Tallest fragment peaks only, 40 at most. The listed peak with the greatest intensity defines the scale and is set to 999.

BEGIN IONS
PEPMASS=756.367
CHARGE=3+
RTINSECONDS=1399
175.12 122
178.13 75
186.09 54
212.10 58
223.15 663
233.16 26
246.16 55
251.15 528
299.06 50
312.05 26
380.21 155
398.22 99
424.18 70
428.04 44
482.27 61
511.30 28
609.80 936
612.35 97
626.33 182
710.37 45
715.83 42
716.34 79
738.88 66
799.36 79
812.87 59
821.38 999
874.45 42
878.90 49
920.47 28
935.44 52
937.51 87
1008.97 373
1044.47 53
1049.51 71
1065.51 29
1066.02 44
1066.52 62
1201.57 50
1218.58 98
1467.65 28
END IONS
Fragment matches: y1 175.12, internal PN 212.10, a2 223.15, b2 251.15, b3-18 380.21, b3 398.22, y6-17(2+) 424.18, b4 511.30, y10(2+) 609.80, b5 626.33, y12(2+) 715.83, y14-17(2+) 812.87, y14(2+) 821.38, y15(2+) 878.90, y16(2+) 935.44, y17(2+) 1008.97, b9 1049.51, y18(2+) 1065.51, y18(2+) M+1 1066.02, y18(2+) M+2 1066.52, y10-17 1201.57, y10 1218.58
Putative IDs:
1. HIFLDPNPDPAVSW[Dioxidation]AERDR, probability 35%
2. other, probability 65%

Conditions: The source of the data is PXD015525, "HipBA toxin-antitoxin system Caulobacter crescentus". The sample derives from Caulobacter vibrioides NA1000. Conditions of this sample: strain: NA1000; material: cells; genotype: wild type; time: exponential phase; medium: PYE; extract: SCX fraction, IMAC phosphopeptide enrichment. Proteins were cut into peptides with trypsin. Instrument and fragmentation method: Q Exactive, HCD.